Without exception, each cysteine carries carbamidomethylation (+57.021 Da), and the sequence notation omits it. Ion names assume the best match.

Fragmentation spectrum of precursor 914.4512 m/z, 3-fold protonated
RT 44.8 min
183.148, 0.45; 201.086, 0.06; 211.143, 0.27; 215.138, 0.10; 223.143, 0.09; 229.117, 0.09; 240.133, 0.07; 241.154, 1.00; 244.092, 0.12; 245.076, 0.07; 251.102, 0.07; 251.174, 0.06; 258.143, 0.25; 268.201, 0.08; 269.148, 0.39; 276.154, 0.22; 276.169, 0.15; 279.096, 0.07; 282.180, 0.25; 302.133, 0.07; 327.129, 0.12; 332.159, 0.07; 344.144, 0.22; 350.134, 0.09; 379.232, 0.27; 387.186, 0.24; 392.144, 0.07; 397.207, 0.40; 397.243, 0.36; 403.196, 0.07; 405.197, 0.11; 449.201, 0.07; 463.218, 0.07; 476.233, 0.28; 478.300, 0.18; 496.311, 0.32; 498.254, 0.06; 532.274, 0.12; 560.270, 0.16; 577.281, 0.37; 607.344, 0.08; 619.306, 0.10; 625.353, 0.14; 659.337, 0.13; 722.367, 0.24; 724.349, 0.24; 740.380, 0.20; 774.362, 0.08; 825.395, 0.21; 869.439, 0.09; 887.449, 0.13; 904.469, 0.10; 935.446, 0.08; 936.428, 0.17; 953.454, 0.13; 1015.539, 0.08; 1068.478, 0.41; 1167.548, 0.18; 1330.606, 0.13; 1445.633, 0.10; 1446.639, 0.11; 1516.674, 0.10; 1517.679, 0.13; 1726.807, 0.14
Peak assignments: y2 +EK at 276.154 | y3 +E at 405.197 | y4 +A at 476.233 | y5 +T at 577.281 | y6 +F at 724.349 | y7 +T at 825.395 | y8 +Q at 953.454 | y9 +D at 1068.478 | y10 +V at 1167.548 | y11 +Y at 1330.606 | y12 +D at 1445.633 | y13 +A at 1516.674 | y15 +PL at 1726.807 | b2 +[Delta:H(2)C(2)]-EL at 269.148 | b3 +K at 397.243 | b4 +V at 496.311 | b5 +E at 625.353 | b6 +D at 740.380 | b7 +F at 887.449 | b8 +K at 1015.539 | y2-18 at 258.143 | y3-18 at 387.186 | y8-18 at 935.446 | y8-17 at 936.428 | b3-18 at 379.232 | b4-18 at 478.300 | b5-18 at 607.344 | b6-18 at 722.367 | b7-18 at 869.439 | a2 at 241.154 | int(PL-28) at 183.148 | int(AE) at 201.086 | int(PL) at 211.143 | int(VE) at 229.117 | int(DQ) at 244.092 | int(ED) at 245.076 | int(DY-28) at 251.102 | int(FK) at 276.169 | int(DY) at 279.096 | int(PLA) at 282.180 | int(TAE) at 302.133 | int(VED) at 344.144 | int(ADY) at 350.134 | int(EDF) at 392.144 | int(PLAD) at 397.207 | int(ADYV) at 449.201 | int(LADY) at 463.218 | int(PLADY) at 560.270 | int(PLADYV) at 659.337 | y12 M+1 at 1446.639 | y13 M+1 at 1517.679
Leading candidate: [Delta:H(2)C(2)]-ELKVEDFKPLADYVDQTFTAEEK, 90%
Calculated mass: 2740.3483 Da
Protein match: Aminopeptidase N-like protein (Fjoh_1773, A5FJ10)
Organism: Flavobacterium johnsoniae
Stretches of unproven order: E1-L2, P9-L10, E22-K23

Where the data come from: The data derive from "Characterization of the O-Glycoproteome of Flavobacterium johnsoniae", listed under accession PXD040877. Derived from Flavobacterium johnsoniae UW101. Sample conditions: strain: UW101; material: soluble fraction; extract: SDS-PAGE gel bands, trypsin digest. The protease here was trypsin. The mass spectrometer was Orbitrap Fusion Lumos.